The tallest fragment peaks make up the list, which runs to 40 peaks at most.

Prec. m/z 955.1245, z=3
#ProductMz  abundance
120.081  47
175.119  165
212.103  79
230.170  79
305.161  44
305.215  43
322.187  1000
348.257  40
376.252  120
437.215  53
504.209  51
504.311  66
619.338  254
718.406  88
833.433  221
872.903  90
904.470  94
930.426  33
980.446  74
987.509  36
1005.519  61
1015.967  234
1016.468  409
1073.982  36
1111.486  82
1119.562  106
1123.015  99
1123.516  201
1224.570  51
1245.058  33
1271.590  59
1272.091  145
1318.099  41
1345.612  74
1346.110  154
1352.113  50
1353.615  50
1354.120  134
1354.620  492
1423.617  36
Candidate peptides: {"[TMTpro]-AQDVDATNPNYEIMC[Carbamidomethyl]MIRDFR": "99%"}
Calculated mass: 2862.3424 Da
Backbone bonds with an ion: 11 of 20
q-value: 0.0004
Protein's organism: Mus musculus
Residues whose order the peaks leave open: P9-R18
Annotated peaks: 120.081 immonium F | 175.119 y1+ | 212.103 internal NP | 305.161 y2-NH3+ | 305.215 cleaved tag | 322.187 y2+ | 348.257 a1+ | 376.252 b1+ | 437.215 y3+ | 504.209 internal PNYE | 504.311 b2+ | 619.338 b3+ | 718.406 b4+ | 833.433 b5+ | 872.903 y13++ | 904.470 b6+ | 980.446 y15++ | 987.509 b7-H2O+ | 1005.519 b7+ | 1015.967 y16++ | 1016.468 y16++ iso1 | 1111.486 y8-NH3+ | 1119.562 b8+ | 1123.015 y18++ | 1123.516 y18++ iso1 | 1224.570 y9-NH3+ | 1271.590 b19++ | 1272.091 b19++ iso1 | 1353.615 y10-NH3+

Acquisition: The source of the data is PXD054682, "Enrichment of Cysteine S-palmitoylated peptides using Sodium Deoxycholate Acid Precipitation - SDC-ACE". The study covers Acyrthosiphon pisum and Mus musculus. Carbonate membrane enrichment, NEM blocking of free cysteines, Lys-C/trypsin digestion, TMTpro labelling, SDC acid precipitation, DTT de-palmitoylation and iodoacetamide alkylation, high-pH RP fractionation into 20 fractions; nanoLC C18, Orbitrap Exploris 480, HCD. The sample: material: tissue membrane protein fraction (pooled TMT mix of six tissues); tmt channels: kidney, heart, brain, liver, brown adipose tissue, white adipose tissue (2 replicates each), tissue mixture; extract: SDC-ACE enriched de-palmitoylated peptides; method: TMTpro labelling, high pH RP fractionation, Orbitrap Exploris 480, HCD; fraction: high pH fraction 04. The digest was prepared with trypsin. The peptide ions were fragmented by HCD.